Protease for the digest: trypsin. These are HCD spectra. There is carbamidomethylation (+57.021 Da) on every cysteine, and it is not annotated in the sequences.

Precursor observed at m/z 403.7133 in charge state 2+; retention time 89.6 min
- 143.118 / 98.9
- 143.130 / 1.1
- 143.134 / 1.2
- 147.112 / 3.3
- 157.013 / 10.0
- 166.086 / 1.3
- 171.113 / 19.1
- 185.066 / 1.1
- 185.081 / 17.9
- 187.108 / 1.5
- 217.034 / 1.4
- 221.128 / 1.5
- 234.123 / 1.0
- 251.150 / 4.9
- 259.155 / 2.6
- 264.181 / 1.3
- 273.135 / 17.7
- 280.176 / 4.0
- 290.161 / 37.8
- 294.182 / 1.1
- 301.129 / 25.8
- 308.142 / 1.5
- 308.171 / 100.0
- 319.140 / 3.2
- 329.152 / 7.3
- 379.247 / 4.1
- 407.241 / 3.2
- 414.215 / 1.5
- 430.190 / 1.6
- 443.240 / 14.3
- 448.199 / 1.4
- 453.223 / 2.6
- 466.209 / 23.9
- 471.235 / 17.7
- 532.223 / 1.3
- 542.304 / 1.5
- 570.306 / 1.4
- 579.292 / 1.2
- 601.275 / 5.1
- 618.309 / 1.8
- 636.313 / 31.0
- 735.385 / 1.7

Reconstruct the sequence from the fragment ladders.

From precursor m/z 403.7133 and charge 2+, the neutral mass comes to 805.412 Da.

Starting from water plus a proton (19.018), the y series reads from the C-terminus:
y1 166.086: +147.068 = F
y2 329.152: +163.066 = Y
y3 466.209: +137.057 = H
y4 579.292: +113.083 = L/I
y5 636.313: +57.021 = G
y6 735.385: +99.072 = V
End of the y ladder to MH+: 71.03 = A

AVGLHYF is the matched peptide, and its calculated mass is 805.412 Da. The mass differences alone cannot distinguish L from I.

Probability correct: 0.99
Labelled peaks:
143.12 → a2+
166.09 → y1+
171.11 → b2+
308.17 → internal GLH
329.15 → y2+
407.24 → internal VGLH
414.22 → internal LHY
448.20 → y3-H2O+
466.21 → y3+
471.24 → internal GLHY
579.29 → y4+
636.31 → y5+
735.39 → y6+